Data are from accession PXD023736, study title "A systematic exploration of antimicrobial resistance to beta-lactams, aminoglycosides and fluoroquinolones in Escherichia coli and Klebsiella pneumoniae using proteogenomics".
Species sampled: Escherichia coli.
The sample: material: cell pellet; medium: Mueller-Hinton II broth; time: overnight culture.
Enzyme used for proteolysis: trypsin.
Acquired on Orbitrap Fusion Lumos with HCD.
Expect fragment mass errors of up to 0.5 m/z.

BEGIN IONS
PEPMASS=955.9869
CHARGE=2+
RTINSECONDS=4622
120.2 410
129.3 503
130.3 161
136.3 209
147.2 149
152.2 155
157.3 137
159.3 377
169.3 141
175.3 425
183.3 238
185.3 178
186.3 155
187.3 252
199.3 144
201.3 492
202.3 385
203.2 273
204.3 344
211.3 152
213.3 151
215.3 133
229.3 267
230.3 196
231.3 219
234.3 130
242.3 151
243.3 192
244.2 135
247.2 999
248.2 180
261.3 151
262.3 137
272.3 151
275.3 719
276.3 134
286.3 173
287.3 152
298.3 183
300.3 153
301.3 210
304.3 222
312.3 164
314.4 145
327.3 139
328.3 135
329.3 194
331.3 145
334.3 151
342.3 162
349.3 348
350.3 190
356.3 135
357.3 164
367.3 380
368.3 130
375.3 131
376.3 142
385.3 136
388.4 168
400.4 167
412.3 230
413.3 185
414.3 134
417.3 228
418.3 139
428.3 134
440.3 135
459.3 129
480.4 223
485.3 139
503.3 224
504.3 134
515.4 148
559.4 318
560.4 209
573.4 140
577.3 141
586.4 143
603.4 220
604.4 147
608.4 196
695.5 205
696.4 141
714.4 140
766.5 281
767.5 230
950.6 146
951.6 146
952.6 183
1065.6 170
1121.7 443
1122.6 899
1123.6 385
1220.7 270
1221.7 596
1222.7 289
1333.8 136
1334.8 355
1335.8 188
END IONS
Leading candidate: EVSNFLVGN[Deamidated]ALYWIER (confidence 0.95)
PTMs: deamidation on N9
Elemental formula: C89H131N21O26
Explained intensity: 33%
Bond coverage: 11 of 15
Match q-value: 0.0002
From protein: 1,4-alpha-glucan branching enzyme GlgB (glgB, Q8X6X6)
Location: 381-396
Precursor neutral mass: 1909.959 Da
Stretches of unproven order: E1-V2, S3-F5, A10-L11
Assignments: imm F 120.2, imm Y 136.3, imm W 159.3, y1 175.3, a2 201.3, b2 229.3, y2-H2O 286.3, b3-H2O 298.3, y2 304.3, y3-NH3 400.4, b4-H2O 412.3, y3 417.3, b5-H2O 559.4, b5 577.3, y4-NH3 586.4, y4 603.4, y5 766.5, y7 950.6, y8 1065.6, y9 1122.6, y9+i 1123.6, y10 1221.7, y10+i 1222.7, y11 1334.8, y11+i 1335.8